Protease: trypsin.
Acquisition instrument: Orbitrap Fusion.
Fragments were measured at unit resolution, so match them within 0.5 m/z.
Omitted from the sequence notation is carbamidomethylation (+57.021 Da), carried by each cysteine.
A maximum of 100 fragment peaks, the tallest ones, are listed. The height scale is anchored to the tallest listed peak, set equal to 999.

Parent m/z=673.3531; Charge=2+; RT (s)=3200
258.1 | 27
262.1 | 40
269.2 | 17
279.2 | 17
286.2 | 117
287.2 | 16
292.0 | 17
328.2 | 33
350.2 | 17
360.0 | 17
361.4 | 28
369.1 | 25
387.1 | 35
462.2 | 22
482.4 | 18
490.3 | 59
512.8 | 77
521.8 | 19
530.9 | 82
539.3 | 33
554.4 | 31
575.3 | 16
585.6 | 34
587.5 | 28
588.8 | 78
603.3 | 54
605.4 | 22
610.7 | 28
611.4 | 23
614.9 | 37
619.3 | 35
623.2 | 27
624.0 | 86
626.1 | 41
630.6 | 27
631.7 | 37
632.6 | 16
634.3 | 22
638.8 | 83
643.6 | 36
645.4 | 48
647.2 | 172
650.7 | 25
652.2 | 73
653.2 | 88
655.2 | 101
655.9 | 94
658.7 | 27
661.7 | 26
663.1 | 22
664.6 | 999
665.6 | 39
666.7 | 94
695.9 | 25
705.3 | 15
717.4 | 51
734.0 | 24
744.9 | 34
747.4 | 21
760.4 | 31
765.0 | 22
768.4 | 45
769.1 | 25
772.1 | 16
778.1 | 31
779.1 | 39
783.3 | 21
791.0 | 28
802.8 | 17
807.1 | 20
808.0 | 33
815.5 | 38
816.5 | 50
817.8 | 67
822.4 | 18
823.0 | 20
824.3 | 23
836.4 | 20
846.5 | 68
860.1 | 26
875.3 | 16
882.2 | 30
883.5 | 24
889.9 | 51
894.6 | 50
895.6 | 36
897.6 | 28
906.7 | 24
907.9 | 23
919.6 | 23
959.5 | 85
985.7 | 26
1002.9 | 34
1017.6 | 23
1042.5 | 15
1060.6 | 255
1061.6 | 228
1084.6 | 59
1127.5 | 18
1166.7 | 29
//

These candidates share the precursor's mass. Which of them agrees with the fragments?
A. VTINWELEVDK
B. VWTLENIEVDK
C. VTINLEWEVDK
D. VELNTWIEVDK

B, i.e. VWTLENIEVDK. Count of matched b and y ions: 7 for A, 14 for B, 6 for C and 7 for D.

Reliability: secure, 99%
Ions assigned: 664.6 parent-18^2, 1060.6 y9, 286.2 b2, 624.0 y10^2, 959.5 y8, 530.9 y9^2, 846.5 y7, 490.3 y4, 1084.6 b9, 603.3 y5, 717.4 y6, 262.1 y2, 387.1 b3, 361.4 y3, 258.1 a2, 611.4 b5-18